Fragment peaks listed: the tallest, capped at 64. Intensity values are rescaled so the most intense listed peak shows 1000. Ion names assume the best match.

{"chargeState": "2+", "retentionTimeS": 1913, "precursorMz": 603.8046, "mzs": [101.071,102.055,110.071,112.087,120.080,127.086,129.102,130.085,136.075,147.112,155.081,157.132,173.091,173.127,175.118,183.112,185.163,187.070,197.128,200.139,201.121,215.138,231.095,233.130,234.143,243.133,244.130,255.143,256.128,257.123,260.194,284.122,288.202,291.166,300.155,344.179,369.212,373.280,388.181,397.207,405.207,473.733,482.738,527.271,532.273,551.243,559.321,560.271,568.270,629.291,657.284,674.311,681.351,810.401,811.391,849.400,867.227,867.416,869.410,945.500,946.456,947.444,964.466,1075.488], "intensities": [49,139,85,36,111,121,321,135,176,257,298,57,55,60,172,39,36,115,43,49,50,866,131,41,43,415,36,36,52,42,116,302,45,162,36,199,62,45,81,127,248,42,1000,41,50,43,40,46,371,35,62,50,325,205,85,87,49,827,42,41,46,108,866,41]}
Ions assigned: y_9 2+ at 482.738 | a_2 at 215.138 | y_9 at 964.466 | y_8 at 867.416 | b_2 at 243.133 | y_5 at 568.270 | y_6 at 681.351 | y_1-H2O at 129.102 | int EPG at 284.122 | int PG at 155.081 | y_1 at 147.112 | y_4 at 405.207 | y_7 at 810.401 | imm Y at 136.075 | y_3 at 291.166 | imm E at 102.055 | y_1-NH3 at 130.085 | b_4 at 397.207 | int PG-CO at 127.086 | int GE at 187.070 | y_9-NH3 at 947.444 | y_8-H2O at 849.400 | y_4-NH3 at 388.181 | a_4 at 369.212 | int PGELYN at 674.311 | int PGELY at 560.271 | y_9-H2O at 946.456 | y_5-NH3 at 551.243 | y_2 at 234.143 | y_9-H2O 2+ at 473.733 | y_10-H2O at 1075.488 | int GEL at 300.155
Possible peptides:
#1 IEPGELYNGSK (prob. 99%)
Calculated monoisotopic mass: 1205.5928 Da
Backbone bonds with an ion: 9 of 10

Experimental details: Peptides were produced with trypsin as the protease. The spectra were recorded on Q Exactive HF-X.